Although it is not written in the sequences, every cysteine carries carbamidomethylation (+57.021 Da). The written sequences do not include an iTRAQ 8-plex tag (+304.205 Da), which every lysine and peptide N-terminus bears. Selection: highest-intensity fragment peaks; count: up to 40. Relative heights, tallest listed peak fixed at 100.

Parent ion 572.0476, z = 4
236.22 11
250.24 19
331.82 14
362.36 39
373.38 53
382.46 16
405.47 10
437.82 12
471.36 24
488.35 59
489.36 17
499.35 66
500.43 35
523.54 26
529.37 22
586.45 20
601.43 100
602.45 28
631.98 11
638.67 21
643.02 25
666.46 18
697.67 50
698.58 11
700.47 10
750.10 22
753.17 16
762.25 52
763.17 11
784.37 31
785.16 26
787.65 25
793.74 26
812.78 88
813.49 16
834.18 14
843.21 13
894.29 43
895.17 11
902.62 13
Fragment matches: 250.24 = b2++ | 331.82 = b3++ | 362.36 = b1+ | 373.38 = y3+ | 382.46 = b4++ | 471.36 = a2+ or y4-NH3+ | 488.35 = y4+ | 489.36 = y4+ M+1 | 499.35 = b2+ | 586.45 = b8++ | 601.43 = y5+ | 602.45 = y5+ M+1 | 643.02 = b9++ | 697.67 = y13++ | 700.47 = y6+ | 750.10 = b11++ | 762.25 = y14++ | 787.65 = y7+ | 793.74 = b12++ | 812.78 = y15++ | 834.18 = b13-H2O++ | 843.21 = b13++ | 894.29 = y16++ | 902.62 = y8+
Matches:
1) GHYTEGAELVDSVLDVVR and a sodium ion in place of a proton (+21.982 Da), position not fixed by the fragments (prob. 90%)
Observed mass: 2284.161 Da

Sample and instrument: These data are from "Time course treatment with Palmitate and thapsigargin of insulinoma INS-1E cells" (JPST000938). The sample originates from Rattus rattus. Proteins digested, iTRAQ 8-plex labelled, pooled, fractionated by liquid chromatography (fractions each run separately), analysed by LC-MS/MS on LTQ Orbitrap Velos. Sample conditions: material: INS-1E insulinoma cells; strain: INS-1E. Protease: trypsin. Fragmentation by CID; spectra measured on LTQ Orbitrap Velos. MS2 resolution: low (0.5 m/z tolerance).